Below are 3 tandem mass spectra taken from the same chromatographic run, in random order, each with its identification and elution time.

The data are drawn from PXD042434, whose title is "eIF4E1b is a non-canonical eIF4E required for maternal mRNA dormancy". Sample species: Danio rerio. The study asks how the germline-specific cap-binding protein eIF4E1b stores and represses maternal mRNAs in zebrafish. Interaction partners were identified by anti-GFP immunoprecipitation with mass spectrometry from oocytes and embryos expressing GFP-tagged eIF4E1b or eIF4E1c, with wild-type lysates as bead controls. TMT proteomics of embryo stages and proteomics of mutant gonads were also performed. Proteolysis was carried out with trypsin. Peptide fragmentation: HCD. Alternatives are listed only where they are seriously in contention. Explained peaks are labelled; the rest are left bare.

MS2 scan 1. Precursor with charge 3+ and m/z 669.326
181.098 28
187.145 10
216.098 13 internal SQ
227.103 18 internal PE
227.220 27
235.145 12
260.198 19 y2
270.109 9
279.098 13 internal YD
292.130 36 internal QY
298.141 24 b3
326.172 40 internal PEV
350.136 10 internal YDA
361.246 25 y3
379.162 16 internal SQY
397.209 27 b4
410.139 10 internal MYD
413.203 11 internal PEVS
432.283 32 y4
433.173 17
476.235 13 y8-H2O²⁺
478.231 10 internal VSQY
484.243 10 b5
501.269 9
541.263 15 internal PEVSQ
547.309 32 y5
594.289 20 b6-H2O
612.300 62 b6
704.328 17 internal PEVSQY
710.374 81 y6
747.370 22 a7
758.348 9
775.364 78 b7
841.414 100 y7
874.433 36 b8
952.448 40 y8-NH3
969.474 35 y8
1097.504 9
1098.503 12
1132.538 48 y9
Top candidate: APEVSQYVYQMYDATLK - 0.99
Eluted at 104.9 min

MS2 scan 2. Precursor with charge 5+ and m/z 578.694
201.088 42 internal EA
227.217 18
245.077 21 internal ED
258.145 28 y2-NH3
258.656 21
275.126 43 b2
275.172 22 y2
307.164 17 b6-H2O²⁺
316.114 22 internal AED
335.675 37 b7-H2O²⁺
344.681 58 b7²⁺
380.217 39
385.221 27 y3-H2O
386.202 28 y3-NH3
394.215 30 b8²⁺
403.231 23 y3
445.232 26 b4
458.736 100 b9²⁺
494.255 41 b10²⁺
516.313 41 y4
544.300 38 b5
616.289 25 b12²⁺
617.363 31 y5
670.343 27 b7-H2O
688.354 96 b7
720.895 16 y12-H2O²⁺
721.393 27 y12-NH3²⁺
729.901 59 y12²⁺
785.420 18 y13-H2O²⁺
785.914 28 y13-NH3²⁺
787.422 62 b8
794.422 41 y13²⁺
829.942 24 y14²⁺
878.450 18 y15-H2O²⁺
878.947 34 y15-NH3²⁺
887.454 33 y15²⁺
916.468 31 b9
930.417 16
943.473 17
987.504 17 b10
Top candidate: HHLGVSGVEAEDAESLREELNTLQQK - 0.99
Eluted at 80.7 min

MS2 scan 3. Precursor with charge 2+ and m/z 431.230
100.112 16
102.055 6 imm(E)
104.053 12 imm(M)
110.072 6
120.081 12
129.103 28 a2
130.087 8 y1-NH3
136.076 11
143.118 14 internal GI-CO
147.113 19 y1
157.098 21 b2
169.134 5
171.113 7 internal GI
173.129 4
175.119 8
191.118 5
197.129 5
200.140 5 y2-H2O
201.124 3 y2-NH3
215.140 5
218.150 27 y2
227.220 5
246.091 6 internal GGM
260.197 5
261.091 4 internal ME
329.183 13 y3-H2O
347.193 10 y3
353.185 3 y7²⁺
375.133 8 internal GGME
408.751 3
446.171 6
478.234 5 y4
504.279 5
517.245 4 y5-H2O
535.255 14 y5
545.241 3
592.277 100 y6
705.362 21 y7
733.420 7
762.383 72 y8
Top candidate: VGIGGMEAK - 0.99
Eluted at 35.7 min